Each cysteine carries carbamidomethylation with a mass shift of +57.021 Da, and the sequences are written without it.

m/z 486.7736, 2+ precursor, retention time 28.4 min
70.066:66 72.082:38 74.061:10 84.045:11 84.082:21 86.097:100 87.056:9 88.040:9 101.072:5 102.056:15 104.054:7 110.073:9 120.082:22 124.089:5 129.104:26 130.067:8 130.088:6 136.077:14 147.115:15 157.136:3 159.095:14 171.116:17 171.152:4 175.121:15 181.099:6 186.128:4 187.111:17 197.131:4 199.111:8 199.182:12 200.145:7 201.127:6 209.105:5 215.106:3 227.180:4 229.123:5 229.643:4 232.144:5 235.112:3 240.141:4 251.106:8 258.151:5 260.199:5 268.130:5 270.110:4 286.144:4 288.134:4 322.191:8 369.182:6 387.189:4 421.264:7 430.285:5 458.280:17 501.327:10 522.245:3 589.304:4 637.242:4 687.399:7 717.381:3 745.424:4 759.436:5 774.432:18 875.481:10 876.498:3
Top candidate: PTSWAAIAR (fair, 75%)
Explained peaks: Imm-P = 70.066, Imm-T = 74.061, Imm-L/I = 86.097, Imm-W = 159.095, a2+ = 171.116, y1+ = 175.121, b2-H2O+ = 181.099, b2+ = 199.111, a3+ = 258.151, b3-H2O+ = 268.130, b3+ = 286.144, y4+ = 430.285, y5+ = 501.327, y6+ = 687.399, y7+ = 774.432, y8+ = 875.481

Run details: The biological source of the sample is Homo sapiens. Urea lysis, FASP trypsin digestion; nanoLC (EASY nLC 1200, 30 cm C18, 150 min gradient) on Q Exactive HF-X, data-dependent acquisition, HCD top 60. Experimental condition: strain: HK-2; material: cells. The sample was digested using trypsin. Fragmentation type: HCD.